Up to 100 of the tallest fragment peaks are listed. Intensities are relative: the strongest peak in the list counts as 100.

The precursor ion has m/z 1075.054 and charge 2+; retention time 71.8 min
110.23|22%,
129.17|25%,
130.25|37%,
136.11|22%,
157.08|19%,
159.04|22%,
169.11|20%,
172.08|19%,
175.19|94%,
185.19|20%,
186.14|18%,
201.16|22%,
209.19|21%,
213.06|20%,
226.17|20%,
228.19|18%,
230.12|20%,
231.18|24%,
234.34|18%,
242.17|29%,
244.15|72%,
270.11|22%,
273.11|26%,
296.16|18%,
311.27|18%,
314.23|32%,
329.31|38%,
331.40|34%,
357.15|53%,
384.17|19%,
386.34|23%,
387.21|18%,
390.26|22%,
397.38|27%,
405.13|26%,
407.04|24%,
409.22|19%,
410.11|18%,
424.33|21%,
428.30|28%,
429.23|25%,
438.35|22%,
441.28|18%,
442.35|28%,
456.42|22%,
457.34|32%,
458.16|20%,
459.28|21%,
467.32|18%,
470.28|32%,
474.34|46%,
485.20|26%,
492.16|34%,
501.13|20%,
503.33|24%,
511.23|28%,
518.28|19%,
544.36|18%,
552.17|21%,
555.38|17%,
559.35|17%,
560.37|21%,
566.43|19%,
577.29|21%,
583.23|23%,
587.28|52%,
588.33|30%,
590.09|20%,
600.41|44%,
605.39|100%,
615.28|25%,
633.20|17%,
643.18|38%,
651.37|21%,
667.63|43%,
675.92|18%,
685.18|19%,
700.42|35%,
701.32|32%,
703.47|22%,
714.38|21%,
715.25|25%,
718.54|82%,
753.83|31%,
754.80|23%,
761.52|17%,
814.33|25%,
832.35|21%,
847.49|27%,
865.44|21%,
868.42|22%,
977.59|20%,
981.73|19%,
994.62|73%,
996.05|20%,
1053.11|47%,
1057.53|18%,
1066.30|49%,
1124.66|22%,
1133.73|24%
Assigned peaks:
y1	175.19
y5	503.33
y6	600.41
y10	994.62
y14^2+	718.54
b4	457.34
b5	643.18
b6	714.38
y2-H2O	228.19
y10-NH3	977.59
y11-NH3	1133.73
b8-H2O	868.42
a5	615.28
parent-H2O^2+	1066.30
imm. W	159.04
Peptide: (-17.03)-QQGC(+57.02)WATAIRPPTVPVGTAR
Confidence: fairly confident, 90%
Other possibilities: -
PTMs: cyclisation to pyroglutamate on the N-terminus and carbamidomethylation on C4
Theoretical neutral mass: 2148.0898 Da
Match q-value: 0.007
Precursor neutral mass: 2148.093 Da
Residues whose order the peaks leave open: Q1-C4, T7-R10, P11-V14, V16-A19

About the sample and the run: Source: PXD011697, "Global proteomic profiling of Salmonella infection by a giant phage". Sample organism: Salmonella phage SPN3US. The protease here was trypsin. The measurements were made on Orbitrap Fusion Lumos. Fragment masses are of low resolution, good to about 0.5 m/z.